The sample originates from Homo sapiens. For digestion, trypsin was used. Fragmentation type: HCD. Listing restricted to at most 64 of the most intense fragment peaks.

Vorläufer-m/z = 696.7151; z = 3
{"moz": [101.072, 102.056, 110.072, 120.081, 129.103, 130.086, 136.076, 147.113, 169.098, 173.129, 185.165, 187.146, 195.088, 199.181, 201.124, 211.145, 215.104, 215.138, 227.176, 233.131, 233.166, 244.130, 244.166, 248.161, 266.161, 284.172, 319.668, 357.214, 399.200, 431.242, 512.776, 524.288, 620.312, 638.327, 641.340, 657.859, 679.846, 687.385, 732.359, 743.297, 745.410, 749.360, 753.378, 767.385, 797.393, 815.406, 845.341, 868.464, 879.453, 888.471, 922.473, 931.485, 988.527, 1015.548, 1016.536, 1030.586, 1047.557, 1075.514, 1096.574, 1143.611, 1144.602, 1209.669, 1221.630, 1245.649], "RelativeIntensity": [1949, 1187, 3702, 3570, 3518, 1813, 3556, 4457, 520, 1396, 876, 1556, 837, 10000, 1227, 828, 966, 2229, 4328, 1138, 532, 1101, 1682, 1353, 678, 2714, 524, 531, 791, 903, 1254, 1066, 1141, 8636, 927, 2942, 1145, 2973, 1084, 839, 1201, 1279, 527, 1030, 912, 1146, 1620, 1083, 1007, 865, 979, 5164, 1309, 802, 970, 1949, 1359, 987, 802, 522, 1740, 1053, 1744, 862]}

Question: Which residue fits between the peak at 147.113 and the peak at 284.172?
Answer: Peak-to-peak difference 137.059; matches histidine (H), residue mass 137.059.

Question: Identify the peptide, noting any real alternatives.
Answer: LLSGVLFHSSPALQPAADHK, 99%

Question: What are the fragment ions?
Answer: immonium Q 101.072, immonium H 110.072, immonium F 120.081, y1-H2O 129.103, y1-NH3 130.086, y1 147.113, internal PA 169.098, internal LS-CO 173.129, a2 199.181, internal LS 201.124, b2 227.176, internal SGV 244.130, y2-H2O 266.161, y2 284.172, y6 2+ 319.668, internal LSGV 357.214, y3 399.200, y10 2+ 524.288, y6-H2O 620.312, y6 638.327, y13 2+ 679.846, y7-NH3 749.360, y14 2+ 753.378, y18-H2O 2+ 922.473, y18 2+ 931.485, y10 1047.557, b12 1209.669, y12 1221.630